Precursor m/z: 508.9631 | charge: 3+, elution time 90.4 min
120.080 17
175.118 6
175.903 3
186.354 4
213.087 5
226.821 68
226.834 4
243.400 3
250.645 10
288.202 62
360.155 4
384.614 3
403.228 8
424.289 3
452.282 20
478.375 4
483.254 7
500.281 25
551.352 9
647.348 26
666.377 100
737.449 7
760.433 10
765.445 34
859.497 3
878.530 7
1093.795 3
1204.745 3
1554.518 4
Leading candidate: [TMTpro]-FVDVIFPDIR
Posterior probability: 0.99
Modified residues: a TMTpro tag on the N-terminus; Chemical formula: C67[13C]7H114N14[15N]2O18; Calculated mass: 1523.8673 Da; Mass error: +0.1 ppm; Explained intensity: 79%; Bond coverage: 9 of 9; Protein's organism: Bdellovibrio bacteriovorus
Peak assignments: 120.08 = immonium F | 175.12 = y1 | 213.09 = int PD | 250.65 = y4(2+) | 288.20 = y2 | 360.16 = int FPD | 403.23 = y3 | 424.29 = a1 | 452.28 = b1 | 483.25 = y4-17 | 500.28 = y4 | 551.35 = b2 | 647.35 = y5 | 666.38 = b3 | 737.45 = a4 | 760.43 = y6 | 765.45 = b4 | 859.50 = y7 | 878.53 = b5

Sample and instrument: Species of origin: Bdellovibrio bacteriovorus HD100. Sample conditions: strain: HD100 and K-12 MG1655; material: cell pellet; genotype: wild type; medium: Ca/HEPES buffer. Enzyme used for proteolysis: trypsin. The spectra were recorded on Orbitrap Fusion Lumos.